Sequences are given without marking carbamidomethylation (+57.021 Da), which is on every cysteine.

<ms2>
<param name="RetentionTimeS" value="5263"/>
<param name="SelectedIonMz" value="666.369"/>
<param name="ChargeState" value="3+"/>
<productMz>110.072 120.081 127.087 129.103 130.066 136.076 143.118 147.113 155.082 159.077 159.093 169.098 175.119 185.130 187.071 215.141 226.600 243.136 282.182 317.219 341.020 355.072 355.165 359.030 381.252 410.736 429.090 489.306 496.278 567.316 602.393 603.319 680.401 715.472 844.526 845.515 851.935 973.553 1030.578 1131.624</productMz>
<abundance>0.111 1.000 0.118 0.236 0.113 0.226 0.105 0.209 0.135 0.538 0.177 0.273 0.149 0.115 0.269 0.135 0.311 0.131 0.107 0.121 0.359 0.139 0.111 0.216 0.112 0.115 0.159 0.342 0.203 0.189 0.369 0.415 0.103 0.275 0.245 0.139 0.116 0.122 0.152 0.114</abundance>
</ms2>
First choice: DAPALVDLATGQ[+0.9840]EILATGIK
Confidence in the match: 95%
Mods: deamidation on Q12; Chemical formula: C88H149N21O31; Theoretical neutral mass: 1996.0728 Da; Share of listed intensity explained: 43%; Backbone bonds with an ion: 12 of 19; Neutral mass: 1996.085 Da; Order taken from the database: D1-A2, P3-A4, L5-V6, D7-A9, A16-T17, G18-I19
What each peak is: 129.103 -> y1-H2O; 147.113 -> y1; 159.077 -> a2; 187.071 -> b2; 282.182 -> PAL internal; 317.219 -> y3; 355.165 -> b4; 381.252 -> PALV internal; 489.306 -> y5; 496.278 -> PALVD internal; 567.316 -> b6; 602.393 -> y6; 715.472 -> y7; 844.526 -> y8; 973.553 -> y9; 1030.578 -> y10; 1131.624 -> y11

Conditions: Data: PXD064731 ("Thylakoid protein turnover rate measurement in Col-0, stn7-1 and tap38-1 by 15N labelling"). Taxon: Arabidopsis thaliana. Sample details: strain: Col-0; genotype: wild type; treatment: 15N metabolic labelling. For digestion, trypsin was used. Acquired on Orbitrap Exploris 240 with HCD.